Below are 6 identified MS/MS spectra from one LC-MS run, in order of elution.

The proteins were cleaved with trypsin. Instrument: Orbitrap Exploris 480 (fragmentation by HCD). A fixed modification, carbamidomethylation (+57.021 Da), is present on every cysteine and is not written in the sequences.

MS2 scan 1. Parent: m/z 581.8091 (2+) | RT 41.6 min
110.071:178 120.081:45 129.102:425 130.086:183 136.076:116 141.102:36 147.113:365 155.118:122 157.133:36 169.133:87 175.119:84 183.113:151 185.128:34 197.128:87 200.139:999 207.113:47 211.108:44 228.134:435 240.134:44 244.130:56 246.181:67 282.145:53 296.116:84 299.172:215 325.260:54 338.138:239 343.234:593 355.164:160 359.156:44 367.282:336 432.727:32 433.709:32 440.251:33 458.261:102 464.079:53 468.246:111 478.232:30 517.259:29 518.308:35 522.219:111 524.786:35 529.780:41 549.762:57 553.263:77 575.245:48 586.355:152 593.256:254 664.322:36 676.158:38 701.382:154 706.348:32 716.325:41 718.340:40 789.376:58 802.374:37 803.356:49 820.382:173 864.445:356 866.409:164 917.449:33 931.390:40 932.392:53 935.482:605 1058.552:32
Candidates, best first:
- NLAYDKDPVK, confident
Molecular formula: C52H83N13O17
Mass error: +0.6 ppm
Cleavages seen: 9 of 9
Observed mass: 1161.604 Da
Annotated peaks: y(1)-H2O+ at 129.10; y(1)-NH3+ at 130.09; Y immonium at 136.08; y(1)+ at 147.11; internal LA-CO at 157.13; internal PV-CO at 169.13; internal LA at 185.13; internal PV at 197.13; a(2)+ at 200.14; b(2)-NH3+ at 211.11; b(2)+ at 228.13; internal DK at 244.13; y(2)+ at 246.18; b(3)-NH3+ at 282.15; b(3)+ at 299.17; y(3)+ at 343.23; internal DKD at 359.16; y(7)++ at 432.73; y(4)-H2O+ at 440.25; y(4)+ at 458.26; y(8)++ at 468.25; internal AYDK at 478.23; internal YDKD at 522.22; y(9)++ at 524.79; y(5)+ at 586.36; y(6)+ at 701.38; b(7)-H2O+ at 802.37; b(7)-NH3+ at 803.36; b(7)+ at 820.38; y(7)+ at 864.45; y(8)+ at 935.48

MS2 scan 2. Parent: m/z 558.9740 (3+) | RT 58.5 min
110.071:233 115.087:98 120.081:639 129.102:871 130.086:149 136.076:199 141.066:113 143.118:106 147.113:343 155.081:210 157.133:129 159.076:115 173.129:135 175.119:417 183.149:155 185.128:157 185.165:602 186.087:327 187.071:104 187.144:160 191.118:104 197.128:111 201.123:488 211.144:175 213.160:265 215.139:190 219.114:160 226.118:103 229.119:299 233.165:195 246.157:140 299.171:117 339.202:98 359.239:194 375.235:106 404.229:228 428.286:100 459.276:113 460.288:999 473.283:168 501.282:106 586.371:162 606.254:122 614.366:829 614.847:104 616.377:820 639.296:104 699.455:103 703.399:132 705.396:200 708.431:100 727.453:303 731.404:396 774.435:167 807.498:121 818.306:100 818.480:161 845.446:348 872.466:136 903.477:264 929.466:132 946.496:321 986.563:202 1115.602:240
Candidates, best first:
- VEAFLETIERPATAK, probable
Molecular formula: C75H123N19O24
Mass error: +0.8 ppm
Cleavages seen: 6 of 14
Observed mass: 1673.900 Da
Annotated peaks: F immonium at 120.08; y(1)-H2O+ at 129.10; y(1)-NH3+ at 130.09; y(1)+ at 147.11; a(2)+ at 201.12; b(2)+ at 229.12; y(11)++ at 614.85; b(8)+ at 903.48; y(9)+ at 986.56; y(10)+ at 1115.60

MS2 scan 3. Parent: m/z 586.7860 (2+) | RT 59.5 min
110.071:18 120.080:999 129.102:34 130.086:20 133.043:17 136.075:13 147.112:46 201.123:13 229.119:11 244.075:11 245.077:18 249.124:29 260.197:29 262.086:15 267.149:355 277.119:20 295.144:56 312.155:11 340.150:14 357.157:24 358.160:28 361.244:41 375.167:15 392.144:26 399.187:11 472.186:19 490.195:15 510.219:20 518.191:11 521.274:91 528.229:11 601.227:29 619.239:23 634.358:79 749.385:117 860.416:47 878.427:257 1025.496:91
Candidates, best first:
- FFEDICTIK, confident
Molecular formula: C54H81N11O16S
Mass error: -0.8 ppm
Cleavages seen: 8 of 8
Observed mass: 1171.557 Da
Annotated peaks: F immonium at 120.08; y(1)-H2O+ at 129.10; y(1)-NH3+ at 130.09; C(cam) immonium at 133.04; y(1)+ at 147.11; internal DI-CO at 201.12; internal DI at 229.12; internal CT-H2O at 244.08; internal ED at 245.08; internal FE-CO at 249.12; y(2)+ at 260.20; internal CT at 262.09; a(2)+ at 267.15; internal FE at 277.12; b(2)+ at 295.14; internal EDI-H2O at 340.15; internal ICT-H2O at 357.16; internal EDI at 358.16; y(3)+ at 361.24; internal ICT at 375.17; internal FED at 392.14; internal DICT at 490.20; internal EDIC at 518.19; y(4)+ at 521.27; y(5)+ at 634.36; y(6)+ at 749.39; y(7)-H2O+ at 860.42; y(7)+ at 878.43; y(8)+ at 1025.50

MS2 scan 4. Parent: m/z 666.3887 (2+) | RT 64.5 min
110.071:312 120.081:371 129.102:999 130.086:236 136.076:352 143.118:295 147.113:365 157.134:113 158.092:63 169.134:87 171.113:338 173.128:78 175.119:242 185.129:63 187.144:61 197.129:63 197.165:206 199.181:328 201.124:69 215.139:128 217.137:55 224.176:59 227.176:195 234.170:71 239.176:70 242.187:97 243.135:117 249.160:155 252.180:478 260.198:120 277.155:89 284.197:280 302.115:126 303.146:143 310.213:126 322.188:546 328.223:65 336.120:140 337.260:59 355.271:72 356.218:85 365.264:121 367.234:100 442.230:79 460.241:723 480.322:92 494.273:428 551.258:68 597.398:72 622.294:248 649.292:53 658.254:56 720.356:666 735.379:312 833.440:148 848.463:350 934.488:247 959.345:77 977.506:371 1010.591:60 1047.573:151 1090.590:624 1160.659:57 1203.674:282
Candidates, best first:
- KLLELIANDFR, confident
Molecular formula: C61H102N16O17
Mass error: +1.5 ppm
Cleavages seen: 9 of 10
Observed mass: 1330.763 Da
Annotated peaks: F immonium at 120.08; y(1)-NH3+ at 158.09; y(1)+ at 175.12; b(2)-H2O+ at 224.18; b(2)+ at 242.19; y(2)+ at 322.19; b(3)-H2O+ at 337.26; b(3)+ at 355.27; internal LLE at 356.22; y(4)+ at 551.26; b(5)+ at 597.40; y(5)+ at 622.29; y(6)+ at 735.38; y(7)+ at 848.46; y(8)+ at 977.51; b(9)+ at 1010.59; y(9)+ at 1090.59; y(10)+ at 1203.67

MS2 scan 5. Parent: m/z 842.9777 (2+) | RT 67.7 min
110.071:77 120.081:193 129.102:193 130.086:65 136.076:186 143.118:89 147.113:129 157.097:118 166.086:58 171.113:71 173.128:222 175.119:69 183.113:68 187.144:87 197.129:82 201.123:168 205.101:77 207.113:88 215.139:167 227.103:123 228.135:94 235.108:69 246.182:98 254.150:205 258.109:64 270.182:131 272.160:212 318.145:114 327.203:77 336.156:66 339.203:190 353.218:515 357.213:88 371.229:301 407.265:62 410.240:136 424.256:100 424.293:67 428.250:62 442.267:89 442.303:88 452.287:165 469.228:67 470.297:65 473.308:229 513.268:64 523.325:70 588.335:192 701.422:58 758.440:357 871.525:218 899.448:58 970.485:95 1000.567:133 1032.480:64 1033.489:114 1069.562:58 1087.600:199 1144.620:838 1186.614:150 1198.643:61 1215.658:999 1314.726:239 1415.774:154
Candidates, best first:
- VGITVAGSELGIDNIVK, confident
Molecular formula: C74H129N19O25
Mass error: +0.1 ppm
Cleavages seen: 14 of 16
Observed mass: 1683.941 Da
Annotated peaks: a(2)+ at 129.10; y(1)-NH3+ at 130.09; internal GI-CO at 143.12; y(1)+ at 147.11; b(2)+ at 157.10; internal GI at 171.11; internal TV-CO at 173.13; internal TV-H2O at 183.11; internal IT-CO at 187.14; internal IT-H2O at 197.13; internal TV at 201.12; internal IT at 215.14; internal NI at 228.14; y(2)+ at 246.18; internal GIT-H2O at 254.15; b(3)+ at 270.18; internal GIT at 272.16; internal NIV at 327.20; b(4)-H2O+ at 353.22; b(4)+ at 371.23; a(5)+ at 442.30; b(5)-H2O+ at 452.29; b(5)+ at 470.30; y(4)+ at 473.31; b(6)-H2O+ at 523.33; y(5)+ at 588.34; y(6)+ at 701.42; y(7)+ at 758.44; y(8)+ at 871.53; y(9)+ at 1000.57; y(10)+ at 1087.60; y(11)+ at 1144.62; y(12)+ at 1215.66; y(13)+ at 1314.73; y(14)+ at 1415.77

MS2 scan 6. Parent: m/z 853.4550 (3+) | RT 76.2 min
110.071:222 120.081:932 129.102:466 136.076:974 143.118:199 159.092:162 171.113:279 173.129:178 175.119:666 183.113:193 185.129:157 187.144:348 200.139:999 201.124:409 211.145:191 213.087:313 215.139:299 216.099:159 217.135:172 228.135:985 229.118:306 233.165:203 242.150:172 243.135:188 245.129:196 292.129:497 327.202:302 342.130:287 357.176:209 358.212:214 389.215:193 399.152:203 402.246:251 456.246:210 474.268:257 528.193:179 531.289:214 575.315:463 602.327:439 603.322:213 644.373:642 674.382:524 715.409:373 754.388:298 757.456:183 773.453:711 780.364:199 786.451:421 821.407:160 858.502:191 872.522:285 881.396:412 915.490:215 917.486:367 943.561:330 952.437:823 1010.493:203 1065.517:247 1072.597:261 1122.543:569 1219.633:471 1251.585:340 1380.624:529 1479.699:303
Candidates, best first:
- GGIEVGGVEYLNQGLEAVVVGEITR, probable
Molecular formula: C112H184N30O38
Mass error: +1.7 ppm
Cleavages seen: 10 of 24
Observed mass: 2557.343 Da
Annotated peaks: Y immonium at 136.08; y(1)+ at 175.12; a(3)+ at 200.14; b(3)+ at 228.14; b(4)+ at 357.18; b(5)+ at 456.25; y(5)+ at 575.32; y(6)+ at 674.38; y(7)+ at 773.45; y(8)+ at 872.52; y(9)+ at 943.56; y(10)+ at 1072.60
Further peaks fit a co-eluting peptide: FICDVTVYPGEDELMALAEGGLR/3 at m/z 852.41, with y(4)+ at 402.25; y(5)+ at 531.29; y(6)+ at 602.33; y(7)+ at 715.41; y(8)+ at 786.45; y(9)+ at 917.49